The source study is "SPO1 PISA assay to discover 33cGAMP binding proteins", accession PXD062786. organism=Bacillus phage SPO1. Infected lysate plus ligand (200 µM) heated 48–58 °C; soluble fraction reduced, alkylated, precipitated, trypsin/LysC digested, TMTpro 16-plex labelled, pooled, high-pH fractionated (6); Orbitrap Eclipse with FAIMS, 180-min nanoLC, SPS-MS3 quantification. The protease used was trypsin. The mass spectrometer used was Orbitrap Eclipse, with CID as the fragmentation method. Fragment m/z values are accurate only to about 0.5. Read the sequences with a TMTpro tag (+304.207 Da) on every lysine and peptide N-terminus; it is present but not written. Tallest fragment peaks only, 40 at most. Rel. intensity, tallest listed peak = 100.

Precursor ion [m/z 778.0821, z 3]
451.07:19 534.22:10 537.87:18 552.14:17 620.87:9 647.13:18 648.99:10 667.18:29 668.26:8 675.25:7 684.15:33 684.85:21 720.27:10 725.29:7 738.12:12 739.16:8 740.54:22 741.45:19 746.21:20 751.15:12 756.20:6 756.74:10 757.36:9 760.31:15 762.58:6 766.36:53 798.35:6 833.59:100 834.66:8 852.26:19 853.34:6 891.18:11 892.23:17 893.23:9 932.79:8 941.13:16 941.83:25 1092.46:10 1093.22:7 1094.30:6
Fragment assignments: 451.07 = y1; 552.14 = y2; 667.18 = y3; 738.12 = y4; 852.26 = y5; 620.87 = y8(2+); 756.74 = y11(2+); 892.23 = b6; 1092.46 = b8; 684.15 = b10(2+); 833.59 = b13(2+); 941.83 = b15(2+); 534.22 = y2-H2O; 675.25 = b10-H2O(2+); 720.27 = b4 or y4-H2O; 668.26 = y3 M+1; 853.34 = y5 M+1; 893.23 = b6 M+1
Putative peptide: GTEQTASIQM[+15.9949]LNADTK (confidence 99%)
PTMs: oxidation on M10
Molecular formula: C85[13C]14H168N22[15N]4O35S
Monoisotopic mass: 2331.2237 Da
Error: +0.3 ppm
Backbone bonds with an ion: 9 of 15
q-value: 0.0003
Precursor neutral mass: 2331.224 Da